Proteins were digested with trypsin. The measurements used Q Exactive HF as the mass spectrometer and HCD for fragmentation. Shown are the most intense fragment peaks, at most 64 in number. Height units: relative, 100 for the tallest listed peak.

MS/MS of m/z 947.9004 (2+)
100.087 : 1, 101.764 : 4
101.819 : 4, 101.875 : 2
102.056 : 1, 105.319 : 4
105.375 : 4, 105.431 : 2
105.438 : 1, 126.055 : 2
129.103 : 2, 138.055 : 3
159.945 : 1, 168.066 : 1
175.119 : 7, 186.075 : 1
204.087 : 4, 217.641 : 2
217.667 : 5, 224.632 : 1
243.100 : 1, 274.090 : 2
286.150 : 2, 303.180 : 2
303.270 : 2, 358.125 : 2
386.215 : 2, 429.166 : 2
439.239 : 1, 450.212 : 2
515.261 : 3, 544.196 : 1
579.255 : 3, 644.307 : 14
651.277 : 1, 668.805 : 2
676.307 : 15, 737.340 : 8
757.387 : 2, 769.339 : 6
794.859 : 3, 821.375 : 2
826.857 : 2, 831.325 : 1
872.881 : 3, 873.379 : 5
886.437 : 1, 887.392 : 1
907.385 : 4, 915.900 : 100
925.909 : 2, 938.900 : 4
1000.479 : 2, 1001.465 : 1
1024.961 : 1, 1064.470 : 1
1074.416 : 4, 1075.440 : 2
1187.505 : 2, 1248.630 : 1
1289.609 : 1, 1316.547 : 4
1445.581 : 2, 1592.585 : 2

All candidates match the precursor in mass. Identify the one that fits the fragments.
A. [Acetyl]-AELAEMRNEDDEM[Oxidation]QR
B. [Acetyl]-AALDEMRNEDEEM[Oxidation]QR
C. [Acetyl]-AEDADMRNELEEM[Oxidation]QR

Choice C, [Acetyl]-AEDADMRNELEEM[Oxidation]QR.

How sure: 99%
Annotation: 102.056 [imm E] | 175.119 [y1] | 243.100 [b2] | 286.150 [y2-17] | 303.180 [y2] | 358.125 [b3] | 386.215 [y3-64] | 429.166 [b4] | 450.212 [y3] | 515.261 [y4-64] | 544.196 [b5] | 579.255 [y4] | 644.307 [y10-64^2+] | 676.307 [y10^2+] | 737.340 [y12-64^2+] | 757.387 [y6-64] | 769.339 [y12^2+] | 794.859 [y13-64^2+] | 821.375 [y6] | 826.857 [y13^2+] | 831.325 [b7] | 915.900 [precursor-64^2+] | 938.900 [precursor-18^2+] | 1064.470 [y8] | 1074.416 [b9] | 1187.505 [b10] | 1316.547 [b11] | 1445.581 [b12]